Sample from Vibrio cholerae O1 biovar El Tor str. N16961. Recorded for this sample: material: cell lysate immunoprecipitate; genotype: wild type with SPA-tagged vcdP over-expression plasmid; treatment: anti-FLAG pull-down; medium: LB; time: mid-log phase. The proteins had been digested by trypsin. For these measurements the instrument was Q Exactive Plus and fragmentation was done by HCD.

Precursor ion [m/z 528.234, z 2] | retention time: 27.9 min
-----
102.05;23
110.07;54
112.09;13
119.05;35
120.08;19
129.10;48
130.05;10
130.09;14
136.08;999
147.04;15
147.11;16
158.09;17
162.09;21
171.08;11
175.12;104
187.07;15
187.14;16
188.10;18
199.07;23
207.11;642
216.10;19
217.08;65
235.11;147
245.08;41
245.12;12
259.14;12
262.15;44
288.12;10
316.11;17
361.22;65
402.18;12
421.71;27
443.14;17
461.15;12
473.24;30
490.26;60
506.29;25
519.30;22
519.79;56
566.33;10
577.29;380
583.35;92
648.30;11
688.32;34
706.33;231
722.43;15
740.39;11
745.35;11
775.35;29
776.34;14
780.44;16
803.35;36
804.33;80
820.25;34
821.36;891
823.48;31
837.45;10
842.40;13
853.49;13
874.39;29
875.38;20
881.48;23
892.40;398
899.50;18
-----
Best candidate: YAN[Deamidated]ESEVSR (prob. 99%)
Chemical formula: C43H66N12O19
Explained intensity: 84%
Source protein: Elongation factor G 2 (fusA2, Q9KPM5)
Position in protein: 119-127
Taxon: Vibrio cholerae
What each peak is:
* 102.05 = imm(E)
* 112.09 = imm(R-NH3)
* 136.08 = imm(Y)
* 158.09 = y1-NH3
* 175.12 = y1
* 187.07 = int. AN[Deamidated]
* 199.07 = int. ES-H2O
* 207.11 = a2
* 217.08 = int. ES
* 235.11 = b2
* 245.08 = int. N[Deamidated]E
* 245.12 = y2-NH3
* 262.15 = y2
* 316.11 = int. AN[Deamidated]E
* 361.22 = y3
* 402.18 = y7-H2O²⁺
* 461.15 = int. N[Deamidated]ESE
* 490.26 = y4
* 577.29 = y5
* 688.32 = y6-H2O
* 706.33 = y6
* 803.35 = y7-H2O
* 804.33 = y7-NH3
* 821.36 = y7
* 874.39 = y8-H2O
* 875.38 = y8-NH3
* 892.40 = y8